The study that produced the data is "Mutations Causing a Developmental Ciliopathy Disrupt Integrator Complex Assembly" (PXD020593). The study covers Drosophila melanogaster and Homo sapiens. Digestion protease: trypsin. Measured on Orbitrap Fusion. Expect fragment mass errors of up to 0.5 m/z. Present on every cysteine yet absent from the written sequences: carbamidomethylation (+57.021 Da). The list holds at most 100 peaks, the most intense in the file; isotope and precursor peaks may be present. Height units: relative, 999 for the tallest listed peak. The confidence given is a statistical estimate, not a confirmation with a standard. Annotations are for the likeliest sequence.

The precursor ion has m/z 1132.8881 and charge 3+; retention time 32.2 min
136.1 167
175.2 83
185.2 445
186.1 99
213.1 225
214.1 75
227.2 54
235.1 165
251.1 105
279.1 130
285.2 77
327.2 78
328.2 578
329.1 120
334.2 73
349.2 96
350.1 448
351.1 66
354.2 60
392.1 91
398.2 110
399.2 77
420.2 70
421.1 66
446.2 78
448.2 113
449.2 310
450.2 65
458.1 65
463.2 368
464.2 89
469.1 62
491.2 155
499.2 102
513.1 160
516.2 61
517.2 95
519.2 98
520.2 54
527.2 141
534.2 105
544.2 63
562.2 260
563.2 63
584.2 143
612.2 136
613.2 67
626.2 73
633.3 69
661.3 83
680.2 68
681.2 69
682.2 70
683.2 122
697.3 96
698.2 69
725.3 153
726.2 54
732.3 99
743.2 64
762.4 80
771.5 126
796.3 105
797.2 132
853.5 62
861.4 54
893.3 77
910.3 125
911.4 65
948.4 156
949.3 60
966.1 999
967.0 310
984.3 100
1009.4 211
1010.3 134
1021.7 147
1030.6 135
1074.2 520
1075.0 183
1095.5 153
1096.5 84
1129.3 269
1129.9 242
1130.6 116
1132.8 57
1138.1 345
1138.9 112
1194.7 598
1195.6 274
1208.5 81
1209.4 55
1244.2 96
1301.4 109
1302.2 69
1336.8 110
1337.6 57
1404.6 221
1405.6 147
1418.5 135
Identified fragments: 175.2 y1+ +R | 661.3 y5+ | 732.3 y6+ +A | 861.4 y7+ +E | 948.4 y8+ +S | 1095.5 y9+ +F | 1208.5 y10+ +L | 1404.6 y12+ +PV | 771.5 y13++ +H | 612.2 y15+++ +EY | 966.1 y16++ +P | 1030.6 y17++ +E | 1074.2 y18++ +S | 1138.1 y19++ +Q | 1194.7 y20++ +I | 1244.2 y21++ +V | 1301.4 y22++ +N | 1336.8 y23++ +A | 1418.5 y24++ +Y | 213.1 b2+ +VI | 328.2 b3+ +D | 491.2 b4+ +Y | 562.2 b5+ +A | 725.3 b6+ +Y | 796.3 b7+ +A | 910.3 b8+ +N | 1009.4 b9+ +V | 544.2 b5-H2O+ | 893.3 b8-NH3+ | 185.2 a2+ | 463.2 a4+ | 534.2 a5+ | 697.3 a6+ | 136.1 immonium Y | 563.2 b5+ isotope | 726.2 b6+ isotope | 911.4 b8+ isotope | 949.3 y8+ isotope | 1010.3 b9+ isotope | 1096.5 y9+ isotope | 1209.4 y10+ isotope | 1405.6 y12+ isotope
Putative peptide: VIDYAYANVIQSEPEYHPVLFSEASWNVR (prob. 0.99)
Mods: none
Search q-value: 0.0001
From protein: Brahma associated protein 55kD (Bap55, Q7K012)
Location: 107-135
Protein's organism: Drosophila melanogaster
Order taken from the database: V1-I2, E15-Y16, P18-V19, S25-V28